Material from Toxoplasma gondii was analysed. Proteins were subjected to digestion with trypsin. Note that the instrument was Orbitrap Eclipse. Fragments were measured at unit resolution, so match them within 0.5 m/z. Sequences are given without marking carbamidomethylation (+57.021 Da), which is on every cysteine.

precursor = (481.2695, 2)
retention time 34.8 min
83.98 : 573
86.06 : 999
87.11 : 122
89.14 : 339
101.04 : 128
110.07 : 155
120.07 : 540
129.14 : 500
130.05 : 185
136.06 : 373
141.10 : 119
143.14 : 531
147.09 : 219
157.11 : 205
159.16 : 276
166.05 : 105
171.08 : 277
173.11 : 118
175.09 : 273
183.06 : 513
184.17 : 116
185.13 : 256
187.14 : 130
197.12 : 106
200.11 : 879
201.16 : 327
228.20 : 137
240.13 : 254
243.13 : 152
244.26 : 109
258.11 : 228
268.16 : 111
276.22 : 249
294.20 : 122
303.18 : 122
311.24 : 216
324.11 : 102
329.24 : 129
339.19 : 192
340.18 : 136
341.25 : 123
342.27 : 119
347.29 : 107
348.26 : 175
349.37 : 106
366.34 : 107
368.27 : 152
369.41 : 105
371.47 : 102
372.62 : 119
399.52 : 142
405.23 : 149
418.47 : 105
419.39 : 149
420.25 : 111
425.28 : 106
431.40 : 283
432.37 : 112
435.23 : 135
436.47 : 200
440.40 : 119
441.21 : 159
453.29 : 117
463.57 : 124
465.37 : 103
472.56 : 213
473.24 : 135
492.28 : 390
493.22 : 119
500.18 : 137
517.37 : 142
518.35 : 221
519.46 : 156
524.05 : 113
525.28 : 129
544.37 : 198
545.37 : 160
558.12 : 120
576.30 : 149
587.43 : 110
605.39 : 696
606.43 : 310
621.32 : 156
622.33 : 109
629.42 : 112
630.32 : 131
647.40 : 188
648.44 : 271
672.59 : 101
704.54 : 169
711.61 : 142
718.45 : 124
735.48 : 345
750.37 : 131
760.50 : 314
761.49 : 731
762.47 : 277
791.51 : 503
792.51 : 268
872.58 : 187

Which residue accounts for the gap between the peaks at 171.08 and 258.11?
The gap is 87.03, which matches serine (S), residue mass 87.03.

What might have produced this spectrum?
GLSVLSETR (99%)

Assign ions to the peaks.
86.06 [imm(L/I)]; 143.14 [a2]; 157.11 [y1-H2O]; 171.08 [b2]; 175.09 [y1]; 240.13 [b3-H2O]; 258.11 [b3]; 276.22 [y2]; 339.19 [b4-H2O]; 405.23 [y3]; 472.56 [parent-H2O++]; 492.28 [y4]; 493.22 [y4 iso1]; 605.39 [y5]; 606.43 [y5 iso1]; 704.54 [y6]; 791.51 [y7]; 792.51 [y7 iso1]

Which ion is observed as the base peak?
m/z 86.06 is labelled imm(L/I), which refers to the immonium ion of leucine or isoleucine.